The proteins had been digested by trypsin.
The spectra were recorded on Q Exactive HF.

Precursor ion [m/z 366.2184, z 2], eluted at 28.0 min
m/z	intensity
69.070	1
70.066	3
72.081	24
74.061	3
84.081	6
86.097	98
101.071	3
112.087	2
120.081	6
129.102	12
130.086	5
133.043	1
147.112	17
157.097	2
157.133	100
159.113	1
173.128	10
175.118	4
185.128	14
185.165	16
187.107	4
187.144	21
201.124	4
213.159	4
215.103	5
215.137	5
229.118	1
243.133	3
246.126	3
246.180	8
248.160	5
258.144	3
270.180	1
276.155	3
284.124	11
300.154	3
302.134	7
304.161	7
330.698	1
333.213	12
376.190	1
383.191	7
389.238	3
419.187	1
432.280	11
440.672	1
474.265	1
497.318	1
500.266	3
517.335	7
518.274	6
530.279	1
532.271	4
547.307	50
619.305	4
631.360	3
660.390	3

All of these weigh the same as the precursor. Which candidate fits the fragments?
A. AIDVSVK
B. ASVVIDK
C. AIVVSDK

The answer is AIDVSVK, option A. Matched b and y ions per candidate: 9 for A, 4 for B and 5 for C.

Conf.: firm
Peaks accounted for: a2 = 157.133; imm. L/I = 86.097; y5 = 547.307; imm. V = 72.081; y1 = 147.112; b2 = 185.128; y1-H2O = 129.102; y3 = 333.213; y4 = 432.280; int. DVS-H2O = 284.124; y2 = 246.180; int. DVS = 302.134; imm. K-NH3 = 84.081; int. DV = 215.103; y1-NH3 = 130.086; int. VS = 187.107; int. ID-CO = 201.124; b3 = 300.154; y6 = 660.390; y5-NH3 = 530.279; int. VS-CO = 159.113; int. ID = 229.118; y6²⁺ = 330.698